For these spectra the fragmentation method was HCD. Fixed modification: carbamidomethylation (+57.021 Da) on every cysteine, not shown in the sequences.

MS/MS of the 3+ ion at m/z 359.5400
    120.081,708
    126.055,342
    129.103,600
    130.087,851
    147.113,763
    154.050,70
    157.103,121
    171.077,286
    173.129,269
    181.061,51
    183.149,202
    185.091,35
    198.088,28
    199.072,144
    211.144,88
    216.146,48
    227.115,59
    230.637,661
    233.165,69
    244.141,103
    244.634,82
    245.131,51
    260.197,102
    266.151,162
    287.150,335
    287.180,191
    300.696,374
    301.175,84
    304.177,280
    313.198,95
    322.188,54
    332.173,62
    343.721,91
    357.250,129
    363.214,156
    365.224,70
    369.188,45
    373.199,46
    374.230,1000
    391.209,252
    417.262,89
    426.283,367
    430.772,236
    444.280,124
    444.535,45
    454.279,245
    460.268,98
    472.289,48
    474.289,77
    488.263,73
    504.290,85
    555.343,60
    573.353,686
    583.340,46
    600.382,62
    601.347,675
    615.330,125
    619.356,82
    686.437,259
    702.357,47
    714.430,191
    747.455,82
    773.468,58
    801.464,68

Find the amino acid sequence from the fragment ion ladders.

Precursor at m/z 359.5400 and 3+, hence neutral mass 1075.598 Da.

y ions in order from the C-terminus, measured from water plus a proton (19.018):
y1 147.113: +128.095 = K
y2 260.197: +113.084 = L/I
y3 357.250: +97.053 = P
y4 444.280: +87.030 = S
y5 600.382: +156.102 = R
y6 747.455: +147.073 = F
Interval from the last y ion to the full peptide (MH+): 329.15 = a gap, not read here

Putting the steps together: [329.15 Da]FRSPLK. This is not a full sequence. L = Leu or Ile.

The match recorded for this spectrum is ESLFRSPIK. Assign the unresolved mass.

The gap of 329.15 is ESL, calculated 329.159.
Its calculated mass is 1075.603 Da, and the precursor gives 1075.598.

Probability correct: 90%
Marked peaks:
120.081: immonium F
129.103: y(1)-H2O
130.087: y(1)-NH3
147.113: y(1)
199.072: b(2)-H2O
260.197: y(2)
300.696: y(5)++
357.250: y(3)
365.224: y(6)-H2O++
373.199: internal FRS-H2O
374.230: y(6)++
391.209: internal FRS
417.262: internal LFR
430.772: y(7)++
444.280: y(4)
454.279: internal RSPI
474.289: y(8)++
488.263: internal FRSP
600.382: y(5)
615.330: b(5)-H2O
702.357: b(6)-H2O
747.455: y(6)